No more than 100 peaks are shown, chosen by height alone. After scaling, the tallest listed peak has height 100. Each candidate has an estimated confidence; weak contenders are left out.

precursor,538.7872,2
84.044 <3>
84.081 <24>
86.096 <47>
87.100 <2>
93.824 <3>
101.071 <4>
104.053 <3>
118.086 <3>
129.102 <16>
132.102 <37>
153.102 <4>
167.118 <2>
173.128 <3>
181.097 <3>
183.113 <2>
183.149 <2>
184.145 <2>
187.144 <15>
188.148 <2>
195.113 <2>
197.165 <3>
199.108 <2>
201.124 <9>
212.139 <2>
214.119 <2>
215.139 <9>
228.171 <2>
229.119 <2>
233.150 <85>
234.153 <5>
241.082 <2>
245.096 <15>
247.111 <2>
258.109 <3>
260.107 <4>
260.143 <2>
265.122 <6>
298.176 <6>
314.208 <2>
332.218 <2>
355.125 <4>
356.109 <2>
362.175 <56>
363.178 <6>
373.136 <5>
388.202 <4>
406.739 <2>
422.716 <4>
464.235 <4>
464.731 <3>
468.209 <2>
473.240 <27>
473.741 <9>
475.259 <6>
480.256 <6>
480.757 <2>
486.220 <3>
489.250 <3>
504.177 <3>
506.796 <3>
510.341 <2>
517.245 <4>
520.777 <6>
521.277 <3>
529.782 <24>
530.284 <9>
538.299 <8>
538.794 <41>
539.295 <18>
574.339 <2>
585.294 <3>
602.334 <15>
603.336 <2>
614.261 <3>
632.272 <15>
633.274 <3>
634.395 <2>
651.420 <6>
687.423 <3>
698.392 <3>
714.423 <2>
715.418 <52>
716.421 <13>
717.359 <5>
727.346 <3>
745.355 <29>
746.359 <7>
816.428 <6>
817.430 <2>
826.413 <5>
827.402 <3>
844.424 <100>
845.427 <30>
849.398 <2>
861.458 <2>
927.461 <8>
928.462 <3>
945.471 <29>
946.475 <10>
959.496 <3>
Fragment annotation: 844.424 (b7), 233.150 (y2), 86.096 (L/I immonium), 132.102 (y1), 845.427 (b7+i), 945.471 (b8), 745.355 (b6), 473.240 (b8^2), 84.081 (K-17 immonium), 529.782 (precursor-18^2), 632.272 (b5), 946.475 (b8+i), 530.284 (precursor-18^2+i), 215.139 (y2-18), 473.741 (b8^2+i), 201.124 (internal-VT), 927.461 (b8-18), 746.359 (b6+i), 816.428 (a7), 234.153 (y2+i), 373.136 (internal-QED), 826.413 (b7-18), 717.359 (a6), 422.716 (b7^2), 464.235 (b8-18^2), 517.245 (b4), 101.071 (Q immonium), 388.202 (b3), 355.125 (internal-QED-18), 260.107 (internal-MQ), 614.261 (b5-18), 84.044 (E-18 immonium), 173.128 (internal-VT-28), 486.220 (internal-QEDL), 928.462 (b8-18+i), 727.346 (b6-18), 827.402 (b7-17), 489.250 (a4), 104.053 (M immonium), 504.177 (internal-MQED), 633.274 (b5+i), 258.109 (internal-QE), 464.731 (b8-17^2), 260.143 (b2), 332.218 (y3), 229.119 (internal-DL), 817.430 (a7+i), 87.100 (L/I immonium+i), 183.113 (internal-VT-18), 314.208 (y3-18)
Peptide candidates:
- KMQEDLVTL (confidence 0.99)
Chemical formula: C46H81N11O16S; Precursor mass error: +1.4 ppm; Share of listed intensity explained: 62%; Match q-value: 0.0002; Protein: Voltage-dependent calcium channel subunit alpha-2/delta-1 (CACNA2D1, P54289); Protein positions: 39-47; Protein's organism: Homo sapiens; Measured neutral mass: 1075.560 Da; Residues the ladder does not order: K1-M2

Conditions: Species: Homo sapiens. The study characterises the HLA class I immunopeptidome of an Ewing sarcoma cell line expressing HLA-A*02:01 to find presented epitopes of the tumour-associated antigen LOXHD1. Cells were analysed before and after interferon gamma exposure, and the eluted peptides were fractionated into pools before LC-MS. Recorded for this sample: run type: fraction series; strain: SK-N-MC expressing HLA-A*02:01; material: cells; health: Ewing sarcoma; treatment: interferon gamma; dose: 100 IU/mL; time: 24 h; extract: HLA class I peptides (bb7.2 immunoprecipitation); fraction: 2. Digestion enzyme: none used. Instrument = Orbitrap Fusion; fragmentation = HCD.